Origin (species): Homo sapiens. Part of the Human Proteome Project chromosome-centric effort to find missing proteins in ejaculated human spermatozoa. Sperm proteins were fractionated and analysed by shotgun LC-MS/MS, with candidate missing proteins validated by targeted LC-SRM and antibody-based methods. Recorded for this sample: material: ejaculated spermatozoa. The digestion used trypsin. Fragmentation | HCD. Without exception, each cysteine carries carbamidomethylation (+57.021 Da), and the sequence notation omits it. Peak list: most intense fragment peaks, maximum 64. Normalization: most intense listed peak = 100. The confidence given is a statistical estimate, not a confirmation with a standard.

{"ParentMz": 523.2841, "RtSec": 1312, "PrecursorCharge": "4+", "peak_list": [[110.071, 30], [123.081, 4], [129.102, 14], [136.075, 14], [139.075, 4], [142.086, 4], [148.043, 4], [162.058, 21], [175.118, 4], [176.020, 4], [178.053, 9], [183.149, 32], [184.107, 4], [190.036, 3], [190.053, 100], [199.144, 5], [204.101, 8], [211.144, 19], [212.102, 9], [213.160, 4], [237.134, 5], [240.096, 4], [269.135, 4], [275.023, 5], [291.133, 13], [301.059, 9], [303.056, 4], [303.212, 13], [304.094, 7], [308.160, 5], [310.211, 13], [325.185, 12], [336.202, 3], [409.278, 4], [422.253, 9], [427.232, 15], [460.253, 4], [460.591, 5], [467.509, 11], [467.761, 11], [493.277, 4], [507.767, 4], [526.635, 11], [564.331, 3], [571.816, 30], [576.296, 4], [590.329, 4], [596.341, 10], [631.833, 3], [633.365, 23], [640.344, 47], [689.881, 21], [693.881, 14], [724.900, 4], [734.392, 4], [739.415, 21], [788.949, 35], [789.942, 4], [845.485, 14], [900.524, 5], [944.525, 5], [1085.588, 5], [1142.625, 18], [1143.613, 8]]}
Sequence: (ac)-M(ox)NPIVVVHGGGAGPISKDRK - 0.99
Calculated monoisotopic mass: 2089.1102 Da
Error: -1.4 ppm
Bond coverage: 13 of 19
Protein match: Isoaspartyl peptidase/L-asparaginase (ASRGL1, Q7L266)
Position in protein: 1-20
Taxon: Homo sapiens
Measured neutral mass: 2089.107 Da
Order taken from the database: G10-A12, P14-I15, S16-D18, R19-K20
Fragment ions: 110.07 imm(H); 129.10 y1-H2O; 162.06 a1; 183.15 internal PI-CO; 184.11 internal NP-CO; 190.05 b1; 199.14 internal VV; 211.14 internal PI; 212.10 internal NP; 213.16 internal IV; 237.13 internal VH; 240.10 b2-CH4SO; 303.21 y2; 304.09 b2; 310.21 internal PIV; 325.19 internal NPI; 336.20 internal VVH; 409.28 internal PIVV; 422.25 y7^2+; 427.23 y13^3+; 460.25 y14^3+; 460.59 y14^3+ isotope; 493.28 y15^3+; 571.82 y12^2+; 596.34 y18^3+; 631.83 y13-NH3^2+; 633.37 y5; 640.34 y13^2+; 689.88 y14^2+; 739.42 y15^2+; 788.95 y16^2+; 845.49 y17^2+; 900.52 y8; 1085.59 y11; 1142.63 y12